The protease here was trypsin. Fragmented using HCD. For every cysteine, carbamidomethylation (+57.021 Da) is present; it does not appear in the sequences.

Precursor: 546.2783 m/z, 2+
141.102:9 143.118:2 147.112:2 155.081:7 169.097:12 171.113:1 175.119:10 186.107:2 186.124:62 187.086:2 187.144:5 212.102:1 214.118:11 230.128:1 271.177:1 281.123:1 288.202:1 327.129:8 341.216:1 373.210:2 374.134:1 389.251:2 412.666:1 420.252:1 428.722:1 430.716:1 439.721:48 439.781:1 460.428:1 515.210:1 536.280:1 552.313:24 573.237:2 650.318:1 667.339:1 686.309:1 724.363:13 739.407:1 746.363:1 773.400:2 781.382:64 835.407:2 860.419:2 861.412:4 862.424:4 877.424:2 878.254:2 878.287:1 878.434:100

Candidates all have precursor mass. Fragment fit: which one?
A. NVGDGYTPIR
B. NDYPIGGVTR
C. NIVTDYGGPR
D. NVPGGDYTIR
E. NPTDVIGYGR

(D)
Matching the b and y ions to the spectrum gives 5 for A, 1 for B, 1 for C, 10 for D and 3 for E.

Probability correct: 0.99
Peaks accounted for: 155.081 is internal PG, 175.119 is y1, 186.124 is a2, 212.102 is internal PGG, 214.118 is b2, 271.177 is y2-NH3, 288.202 is y2, 327.129 is internal PGGD, 389.251 is y3, 430.716 is y8-H2O^2, 439.721 is y8^2, 552.313 is y4, 650.318 is y5-NH3, 667.339 is y5, 724.363 is y6, 781.382 is y7, 860.419 is y8-H2O, 861.412 is y8-NH3, 862.424 is y8-NH3 isotope, 878.434 is y8